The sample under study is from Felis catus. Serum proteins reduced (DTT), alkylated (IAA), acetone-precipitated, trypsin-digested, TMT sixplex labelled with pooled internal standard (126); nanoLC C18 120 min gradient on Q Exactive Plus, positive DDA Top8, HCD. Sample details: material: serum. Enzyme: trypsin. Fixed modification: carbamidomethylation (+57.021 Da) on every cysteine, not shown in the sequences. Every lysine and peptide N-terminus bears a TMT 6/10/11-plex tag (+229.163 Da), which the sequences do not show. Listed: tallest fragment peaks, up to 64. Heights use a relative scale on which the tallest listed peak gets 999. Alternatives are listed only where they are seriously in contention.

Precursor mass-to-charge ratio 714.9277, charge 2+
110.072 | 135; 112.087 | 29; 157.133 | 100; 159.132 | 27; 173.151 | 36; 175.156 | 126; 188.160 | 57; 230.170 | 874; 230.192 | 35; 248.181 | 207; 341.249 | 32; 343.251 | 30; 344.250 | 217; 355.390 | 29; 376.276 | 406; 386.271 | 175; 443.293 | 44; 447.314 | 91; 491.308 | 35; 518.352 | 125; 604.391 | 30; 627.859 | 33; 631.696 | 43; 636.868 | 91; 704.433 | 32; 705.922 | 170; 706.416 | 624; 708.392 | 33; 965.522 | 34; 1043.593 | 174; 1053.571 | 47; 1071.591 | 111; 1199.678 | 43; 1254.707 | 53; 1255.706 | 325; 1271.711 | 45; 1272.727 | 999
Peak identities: 376.276 is y1 +K, 447.314 is y2 +A, 518.352 is y3 +A, 704.433 is y4 +W, 1043.593 is y9, 386.271 is b1 +R, 443.293 is b2 +G, 1053.571 is b9, 708.392 is b6-NH3, 965.522 is b8-NH3, 705.922 is parent-H2O++, 706.416 is parent-NH3++, 112.087 is imm. R-NH3, 230.170 is whole tag
Top candidate: RGPGGAWAAK
Confidence: secure, 99%
Precursor mass error: +0.4 ppm | Explained intensity: 50% | Neutral mass: 1427.841 Da | Stretches of unproven order: P3-A6